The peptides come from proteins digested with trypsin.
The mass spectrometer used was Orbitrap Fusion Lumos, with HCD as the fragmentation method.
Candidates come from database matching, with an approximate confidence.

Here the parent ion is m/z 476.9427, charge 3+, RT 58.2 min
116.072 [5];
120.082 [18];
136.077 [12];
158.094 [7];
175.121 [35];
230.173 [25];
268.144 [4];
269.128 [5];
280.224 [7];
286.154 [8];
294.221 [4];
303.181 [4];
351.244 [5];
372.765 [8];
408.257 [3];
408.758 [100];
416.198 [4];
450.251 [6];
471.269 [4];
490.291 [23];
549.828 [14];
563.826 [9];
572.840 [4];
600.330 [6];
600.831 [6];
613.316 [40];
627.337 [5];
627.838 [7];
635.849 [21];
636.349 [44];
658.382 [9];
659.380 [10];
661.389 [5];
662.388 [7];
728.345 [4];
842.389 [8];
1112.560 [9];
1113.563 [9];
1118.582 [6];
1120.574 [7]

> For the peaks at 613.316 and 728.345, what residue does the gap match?
A gap of 115.029 fits aspartate (D), residue mass 115.027.

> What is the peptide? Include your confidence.
[TMT6plex]-K[TMT6plex]NDYFQR
Probability: 99%

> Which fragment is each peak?
120.082 -> Imm-F | 136.077 -> Imm-Y | 158.094 -> y1-17 | 175.121 -> y1 | 230.173 -> intact tag | 286.154 -> y2-17 | 294.221 -> b1(2+) | 303.181 -> y2 | 351.244 -> b2(2+) | 408.758 -> b3(2+) | 450.251 -> y3 | 471.269 -> parent-17(3+) | 490.291 -> b4(2+) | 563.826 -> b5(2+) | 613.316 -> y4 | 728.345 -> y5 | 842.389 -> y6